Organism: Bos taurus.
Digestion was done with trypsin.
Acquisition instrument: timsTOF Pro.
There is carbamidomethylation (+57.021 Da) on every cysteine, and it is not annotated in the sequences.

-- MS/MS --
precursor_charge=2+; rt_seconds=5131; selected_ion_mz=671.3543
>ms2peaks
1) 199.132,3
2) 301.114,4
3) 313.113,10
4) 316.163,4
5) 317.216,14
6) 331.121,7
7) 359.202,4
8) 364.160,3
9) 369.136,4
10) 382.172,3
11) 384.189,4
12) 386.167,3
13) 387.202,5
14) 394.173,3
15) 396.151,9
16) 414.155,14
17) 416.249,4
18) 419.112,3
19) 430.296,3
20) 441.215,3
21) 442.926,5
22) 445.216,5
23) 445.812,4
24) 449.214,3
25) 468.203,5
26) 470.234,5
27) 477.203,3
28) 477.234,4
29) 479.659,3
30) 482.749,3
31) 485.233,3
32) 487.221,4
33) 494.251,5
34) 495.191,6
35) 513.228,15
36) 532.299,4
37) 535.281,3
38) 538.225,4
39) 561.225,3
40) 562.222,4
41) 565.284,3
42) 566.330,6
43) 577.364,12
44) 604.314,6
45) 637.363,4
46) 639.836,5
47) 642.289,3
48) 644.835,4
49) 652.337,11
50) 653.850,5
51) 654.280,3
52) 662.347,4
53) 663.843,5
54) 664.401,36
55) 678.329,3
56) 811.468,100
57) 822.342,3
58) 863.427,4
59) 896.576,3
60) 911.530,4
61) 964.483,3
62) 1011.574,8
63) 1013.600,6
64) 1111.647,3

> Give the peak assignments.
811.468,y7
664.401,y6
513.228,b5-H2O
414.155,b4-H2O
317.216,y3
577.364,y5
313.113,b3-H2O
1011.574,y9
331.121,b3
662.347,p-H2O^2
430.296,y4
382.172,internal FSF
364.160,internal FSF-H2O

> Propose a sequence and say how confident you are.
ESNTVFSFLGLK
Est. probability: 0.99

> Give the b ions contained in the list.
b3.

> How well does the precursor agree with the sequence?
That is an error of -2.7 ppm, since the calculated m/z is 671.3561.

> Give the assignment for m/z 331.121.
The signal at m/z 331.121 is annotated b3: the first 3 residues (ESN), charge 1+.

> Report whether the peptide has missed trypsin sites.
Zero.